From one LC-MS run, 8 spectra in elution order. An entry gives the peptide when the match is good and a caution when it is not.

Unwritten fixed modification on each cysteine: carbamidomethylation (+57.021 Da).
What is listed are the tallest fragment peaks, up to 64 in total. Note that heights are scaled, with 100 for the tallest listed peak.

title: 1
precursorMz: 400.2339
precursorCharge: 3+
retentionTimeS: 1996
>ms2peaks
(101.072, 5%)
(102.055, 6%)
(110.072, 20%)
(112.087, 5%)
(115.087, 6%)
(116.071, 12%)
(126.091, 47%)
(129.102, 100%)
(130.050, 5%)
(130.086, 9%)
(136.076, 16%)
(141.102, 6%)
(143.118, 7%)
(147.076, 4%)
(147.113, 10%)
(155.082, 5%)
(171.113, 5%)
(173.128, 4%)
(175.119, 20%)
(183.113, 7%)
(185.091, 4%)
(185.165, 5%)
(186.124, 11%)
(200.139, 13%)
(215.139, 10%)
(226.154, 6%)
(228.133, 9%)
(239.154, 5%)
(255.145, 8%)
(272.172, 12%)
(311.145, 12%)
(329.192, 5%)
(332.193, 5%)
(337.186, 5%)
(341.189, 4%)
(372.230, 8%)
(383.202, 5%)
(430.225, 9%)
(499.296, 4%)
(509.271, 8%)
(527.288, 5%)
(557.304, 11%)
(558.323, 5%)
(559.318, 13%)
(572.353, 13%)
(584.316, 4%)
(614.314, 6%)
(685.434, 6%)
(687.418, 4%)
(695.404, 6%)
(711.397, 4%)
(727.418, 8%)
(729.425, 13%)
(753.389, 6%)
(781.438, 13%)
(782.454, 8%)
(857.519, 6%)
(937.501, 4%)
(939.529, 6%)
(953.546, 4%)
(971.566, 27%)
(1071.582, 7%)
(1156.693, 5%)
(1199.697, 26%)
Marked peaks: none made
Call: not identified

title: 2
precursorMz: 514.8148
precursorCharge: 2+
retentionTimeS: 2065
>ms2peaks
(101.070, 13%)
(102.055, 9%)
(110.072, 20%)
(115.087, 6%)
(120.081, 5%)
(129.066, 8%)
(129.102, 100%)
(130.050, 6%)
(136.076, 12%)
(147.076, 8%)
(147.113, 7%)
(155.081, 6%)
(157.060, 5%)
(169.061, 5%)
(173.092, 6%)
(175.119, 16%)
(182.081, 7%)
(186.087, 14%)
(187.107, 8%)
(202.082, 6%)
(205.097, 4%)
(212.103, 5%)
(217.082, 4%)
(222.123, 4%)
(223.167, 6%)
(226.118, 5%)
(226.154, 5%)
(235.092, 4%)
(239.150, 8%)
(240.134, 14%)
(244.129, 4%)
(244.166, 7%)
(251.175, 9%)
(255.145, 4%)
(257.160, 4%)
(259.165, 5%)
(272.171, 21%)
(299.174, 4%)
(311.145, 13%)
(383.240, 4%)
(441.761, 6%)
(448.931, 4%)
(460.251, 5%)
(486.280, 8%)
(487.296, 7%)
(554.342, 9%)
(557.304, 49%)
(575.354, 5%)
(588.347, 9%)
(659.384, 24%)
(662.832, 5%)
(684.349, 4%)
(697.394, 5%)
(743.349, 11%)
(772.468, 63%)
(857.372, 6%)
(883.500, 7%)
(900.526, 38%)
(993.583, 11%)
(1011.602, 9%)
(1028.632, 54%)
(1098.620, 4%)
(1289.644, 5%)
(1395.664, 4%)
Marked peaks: 147.113 y1; 659.384 y5; 772.468 y6; 900.526 y7; 257.160 b2; 441.761 b7 2+; 129.102 y1-H2O; 883.500 y7-NH3; 239.150 b2-H2O; 240.134 b2-NH3; 226.154 b4-H2O 2+; 101.070 Imm-Q; 102.055 Imm-E
Call: KQLVREQK (0.90)

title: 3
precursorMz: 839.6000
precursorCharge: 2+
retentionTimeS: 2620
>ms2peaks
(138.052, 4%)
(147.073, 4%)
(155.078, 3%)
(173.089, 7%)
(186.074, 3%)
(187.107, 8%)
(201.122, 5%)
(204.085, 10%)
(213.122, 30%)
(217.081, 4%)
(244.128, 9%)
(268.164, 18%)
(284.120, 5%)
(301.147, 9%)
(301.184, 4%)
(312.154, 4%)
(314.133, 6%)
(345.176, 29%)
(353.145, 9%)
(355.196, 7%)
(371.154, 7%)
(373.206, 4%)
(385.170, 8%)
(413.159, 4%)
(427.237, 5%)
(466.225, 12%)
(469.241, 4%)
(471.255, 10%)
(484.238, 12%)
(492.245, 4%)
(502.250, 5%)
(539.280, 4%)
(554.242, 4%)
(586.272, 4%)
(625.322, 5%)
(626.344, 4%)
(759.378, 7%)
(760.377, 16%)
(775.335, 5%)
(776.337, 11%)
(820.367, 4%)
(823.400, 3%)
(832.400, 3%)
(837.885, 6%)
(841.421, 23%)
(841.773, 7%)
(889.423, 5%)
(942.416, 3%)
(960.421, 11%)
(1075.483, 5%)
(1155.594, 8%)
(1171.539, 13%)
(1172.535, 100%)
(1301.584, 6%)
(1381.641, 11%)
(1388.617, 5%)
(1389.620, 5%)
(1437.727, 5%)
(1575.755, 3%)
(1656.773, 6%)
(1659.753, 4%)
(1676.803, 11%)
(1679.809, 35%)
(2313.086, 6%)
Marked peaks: none made
Call: no peptide assigned

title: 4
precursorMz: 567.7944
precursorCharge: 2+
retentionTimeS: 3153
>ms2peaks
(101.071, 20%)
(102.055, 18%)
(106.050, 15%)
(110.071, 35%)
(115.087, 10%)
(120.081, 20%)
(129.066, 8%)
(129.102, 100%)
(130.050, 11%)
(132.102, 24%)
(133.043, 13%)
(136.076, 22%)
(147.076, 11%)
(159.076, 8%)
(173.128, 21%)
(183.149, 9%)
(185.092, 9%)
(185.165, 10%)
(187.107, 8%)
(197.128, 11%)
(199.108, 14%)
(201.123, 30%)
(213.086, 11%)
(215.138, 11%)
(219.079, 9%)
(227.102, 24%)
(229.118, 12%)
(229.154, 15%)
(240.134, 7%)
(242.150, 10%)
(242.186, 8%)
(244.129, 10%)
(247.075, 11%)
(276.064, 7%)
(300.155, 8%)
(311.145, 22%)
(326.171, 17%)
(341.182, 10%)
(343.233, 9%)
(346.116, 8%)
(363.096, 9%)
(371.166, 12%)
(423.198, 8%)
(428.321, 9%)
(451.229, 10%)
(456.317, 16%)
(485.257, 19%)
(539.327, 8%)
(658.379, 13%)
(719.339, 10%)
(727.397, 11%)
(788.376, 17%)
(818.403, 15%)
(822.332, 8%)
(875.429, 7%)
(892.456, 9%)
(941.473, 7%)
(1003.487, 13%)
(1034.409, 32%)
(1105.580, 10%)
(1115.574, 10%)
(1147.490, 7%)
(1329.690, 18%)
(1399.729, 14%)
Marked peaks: 132.102 y1; 242.186 b2; 343.233 b3; 456.317 b4; 658.379 b6; 818.403 b7; 875.429 b8; 1003.487 b9; 242.150 y2-H2O; 300.155 y3-NH3; 428.321 a4; 101.071 Imm-Q; 133.043 Imm-C(cam)
Call: KITISDCGQL (0.90)

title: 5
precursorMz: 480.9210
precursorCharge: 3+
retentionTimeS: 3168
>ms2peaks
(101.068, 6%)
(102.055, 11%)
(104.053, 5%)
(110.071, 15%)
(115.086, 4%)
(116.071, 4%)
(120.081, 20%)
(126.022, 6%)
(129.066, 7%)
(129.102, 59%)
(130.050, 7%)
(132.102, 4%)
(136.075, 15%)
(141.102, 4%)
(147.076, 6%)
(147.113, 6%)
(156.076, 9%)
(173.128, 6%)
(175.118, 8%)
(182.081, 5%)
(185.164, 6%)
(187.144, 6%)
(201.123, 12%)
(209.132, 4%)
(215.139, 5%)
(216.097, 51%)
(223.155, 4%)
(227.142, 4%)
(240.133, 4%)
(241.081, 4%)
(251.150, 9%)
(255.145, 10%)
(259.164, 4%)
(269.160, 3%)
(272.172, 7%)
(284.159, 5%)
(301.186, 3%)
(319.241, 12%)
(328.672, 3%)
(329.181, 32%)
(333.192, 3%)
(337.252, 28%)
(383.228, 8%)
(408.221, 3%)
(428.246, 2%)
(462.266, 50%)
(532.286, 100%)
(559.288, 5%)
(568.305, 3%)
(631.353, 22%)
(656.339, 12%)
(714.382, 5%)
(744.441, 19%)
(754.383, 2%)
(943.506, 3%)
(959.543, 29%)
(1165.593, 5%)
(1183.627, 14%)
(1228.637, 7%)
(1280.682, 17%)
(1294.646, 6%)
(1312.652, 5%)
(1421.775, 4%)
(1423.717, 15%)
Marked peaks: none made
Call: no peptide assigned

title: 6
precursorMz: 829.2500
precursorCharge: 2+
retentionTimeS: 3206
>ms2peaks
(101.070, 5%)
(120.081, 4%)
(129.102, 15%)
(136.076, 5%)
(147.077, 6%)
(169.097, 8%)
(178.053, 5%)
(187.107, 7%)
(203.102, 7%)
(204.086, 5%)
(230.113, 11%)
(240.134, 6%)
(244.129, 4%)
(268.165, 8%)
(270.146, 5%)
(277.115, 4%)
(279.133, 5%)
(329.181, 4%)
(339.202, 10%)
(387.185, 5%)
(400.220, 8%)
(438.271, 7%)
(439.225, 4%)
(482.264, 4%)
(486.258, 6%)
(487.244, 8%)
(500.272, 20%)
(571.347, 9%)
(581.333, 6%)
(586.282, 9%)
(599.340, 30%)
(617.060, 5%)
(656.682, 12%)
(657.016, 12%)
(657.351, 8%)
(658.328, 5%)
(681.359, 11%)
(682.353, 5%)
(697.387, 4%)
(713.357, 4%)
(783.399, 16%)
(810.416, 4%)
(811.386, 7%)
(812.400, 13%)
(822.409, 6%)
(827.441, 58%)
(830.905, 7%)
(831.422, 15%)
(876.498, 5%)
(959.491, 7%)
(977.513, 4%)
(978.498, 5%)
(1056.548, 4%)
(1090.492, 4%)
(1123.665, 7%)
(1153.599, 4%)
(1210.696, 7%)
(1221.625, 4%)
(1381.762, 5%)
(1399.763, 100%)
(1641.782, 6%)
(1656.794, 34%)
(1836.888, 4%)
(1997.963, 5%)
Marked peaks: none made
Call: unassigned

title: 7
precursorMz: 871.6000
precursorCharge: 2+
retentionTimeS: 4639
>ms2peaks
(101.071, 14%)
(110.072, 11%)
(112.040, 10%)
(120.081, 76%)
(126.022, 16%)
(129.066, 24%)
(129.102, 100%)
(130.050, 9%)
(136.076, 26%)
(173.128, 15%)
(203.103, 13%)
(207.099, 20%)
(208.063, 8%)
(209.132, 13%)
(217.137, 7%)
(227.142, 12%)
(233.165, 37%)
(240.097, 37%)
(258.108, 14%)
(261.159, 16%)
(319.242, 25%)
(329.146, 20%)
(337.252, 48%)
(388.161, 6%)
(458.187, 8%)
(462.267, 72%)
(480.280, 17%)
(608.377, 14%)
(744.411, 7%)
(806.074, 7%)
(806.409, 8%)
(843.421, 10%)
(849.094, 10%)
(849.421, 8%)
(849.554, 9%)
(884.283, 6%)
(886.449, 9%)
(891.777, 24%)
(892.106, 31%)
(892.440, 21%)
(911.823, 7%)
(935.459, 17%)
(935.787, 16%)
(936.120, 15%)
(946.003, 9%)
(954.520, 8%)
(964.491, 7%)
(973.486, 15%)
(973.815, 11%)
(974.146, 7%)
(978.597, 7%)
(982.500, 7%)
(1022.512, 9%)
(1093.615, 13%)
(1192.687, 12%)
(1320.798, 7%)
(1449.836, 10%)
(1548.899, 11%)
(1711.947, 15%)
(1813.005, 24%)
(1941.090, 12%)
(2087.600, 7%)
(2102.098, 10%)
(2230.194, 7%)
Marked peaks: none made
Call: unidentified

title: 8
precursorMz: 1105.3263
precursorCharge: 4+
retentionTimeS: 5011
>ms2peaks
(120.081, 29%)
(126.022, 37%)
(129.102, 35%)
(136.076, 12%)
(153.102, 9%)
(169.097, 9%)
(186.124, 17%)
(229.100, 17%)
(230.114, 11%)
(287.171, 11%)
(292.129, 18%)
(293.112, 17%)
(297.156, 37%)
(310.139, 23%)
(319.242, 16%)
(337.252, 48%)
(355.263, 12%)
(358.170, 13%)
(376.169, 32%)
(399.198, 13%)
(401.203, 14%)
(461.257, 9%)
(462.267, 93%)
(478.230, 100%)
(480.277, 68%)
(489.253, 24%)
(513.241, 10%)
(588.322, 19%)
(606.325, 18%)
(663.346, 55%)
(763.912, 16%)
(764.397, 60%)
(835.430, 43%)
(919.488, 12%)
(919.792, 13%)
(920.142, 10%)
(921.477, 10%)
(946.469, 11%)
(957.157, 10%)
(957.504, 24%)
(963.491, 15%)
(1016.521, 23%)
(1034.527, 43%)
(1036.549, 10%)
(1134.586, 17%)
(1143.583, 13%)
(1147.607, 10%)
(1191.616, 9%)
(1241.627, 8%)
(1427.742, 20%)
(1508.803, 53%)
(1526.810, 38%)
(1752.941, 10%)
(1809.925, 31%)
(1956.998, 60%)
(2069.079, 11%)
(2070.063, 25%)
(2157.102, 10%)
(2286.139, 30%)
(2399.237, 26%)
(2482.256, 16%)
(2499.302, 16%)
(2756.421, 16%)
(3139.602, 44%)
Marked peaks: none made
Call: unidentified

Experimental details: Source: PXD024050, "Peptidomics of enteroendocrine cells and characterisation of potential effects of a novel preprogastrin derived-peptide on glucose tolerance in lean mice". Biological source: Mus musculus. Undigested sample; no protease applied. The instrument was Q Exactive.